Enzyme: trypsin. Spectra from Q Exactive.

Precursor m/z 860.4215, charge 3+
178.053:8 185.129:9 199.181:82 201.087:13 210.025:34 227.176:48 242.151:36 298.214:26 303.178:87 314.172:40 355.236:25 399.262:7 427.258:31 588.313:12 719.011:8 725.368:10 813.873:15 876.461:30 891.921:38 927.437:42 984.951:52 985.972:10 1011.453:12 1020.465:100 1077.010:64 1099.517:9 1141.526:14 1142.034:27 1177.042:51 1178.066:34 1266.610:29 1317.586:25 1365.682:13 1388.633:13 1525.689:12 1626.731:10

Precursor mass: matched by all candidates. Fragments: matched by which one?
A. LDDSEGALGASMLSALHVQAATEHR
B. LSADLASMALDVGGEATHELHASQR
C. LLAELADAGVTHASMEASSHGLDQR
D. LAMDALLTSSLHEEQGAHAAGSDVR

Result: C, LLAELADAGVTHASMEASSHGLDQR. Matched b and y ions: 0 for A, 1 for B, 19 for C and 1 for D.

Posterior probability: 99%
Explained peaks: 1020.465 [y20++]; 303.178 [y2]; 199.181 [a2]; 1077.010 [y21++]; 984.951 [y19++]; 1177.042 [y23++]; 227.176 [b2]; 927.437 [y18++]; 314.172 [int LAE]; 891.921 [y17++]; 427.258 [b4]; 1142.034 [y22++ 13C]; 298.214 [b3]; 1317.586 [y12]; 813.873 [y15++]; 1141.526 [y22++]; 1388.633 [y13]; 201.087 [int AE]; 588.313 [y5]; 1011.453 [y20-H2O++]; 1525.689 [y14]; 1626.731 [y15]; 725.368 [y6]; 185.129 [int LA]; 1099.517 [y10]; 399.262 [a4]